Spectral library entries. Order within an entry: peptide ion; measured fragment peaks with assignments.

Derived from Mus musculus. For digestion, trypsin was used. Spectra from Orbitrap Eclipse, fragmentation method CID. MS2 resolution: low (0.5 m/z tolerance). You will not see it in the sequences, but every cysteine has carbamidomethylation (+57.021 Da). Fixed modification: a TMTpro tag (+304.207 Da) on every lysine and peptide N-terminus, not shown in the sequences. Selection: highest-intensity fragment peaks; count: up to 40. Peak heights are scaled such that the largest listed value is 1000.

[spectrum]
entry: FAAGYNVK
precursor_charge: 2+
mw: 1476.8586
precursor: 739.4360
No. | Ion m/z | Rel. Int. | assignment
:-: | :-: | :-: | :-:
1 | 424.22 | 59 | a_1
2 | 451.29 | 289 | y_1
3 | 452.32 | 333 | b_1
4 | 523.38 | 257 | b_2
5 | 550.53 | 119 | y_2
6 | 594.37 | 255 | b_3
7 | 624.71 | 48 | 
8 | 651.47 | 107 | b_4
9 | 664.49 | 216 | y_3
10 | 686.68 | 99 | 
11 | 704.36 | 104 | 
12 | 718.25 | 83 | 
13 | 719.25 | 56 | 
14 | 726.79 | 371 | 
15 | 727.60 | 50 | 
16 | 730.57 | 483 | precursor-H2O^2
17 | 731.48 | 63 | 
18 | 786.42 | 76 | a_5
19 | 814.48 | 151 | b_5
20 | 827.44 | 114 | y_4
21 | 884.53 | 373 | y_5
22 | 885.43 | 49 | y_5+i
23 | 928.45 | 261 | b_6
24 | 955.59 | 382 | y_6
25 | 1026.60 | 549 | y_7
26 | 1027.51 | 296 | 
27 | 1028.36 | 61 | 
28 | 1173.55 | 110 | 
29 | 1248.66 | 244 | 
30 | 1302.56 | 60 | 
31 | 1303.61 | 69 | 
32 | 1316.64 | 161 | 
33 | 1317.68 | 358 | 
34 | 1318.58 | 100 | 
35 | 1319.67 | 231 | 
36 | 1320.69 | 1000 | 
37 | 1321.68 | 546 | 
38 | 1322.66 | 515 | 
39 | 1323.67 | 336 | 
40 | 1348.72 | 48 | 
Confidence: 99%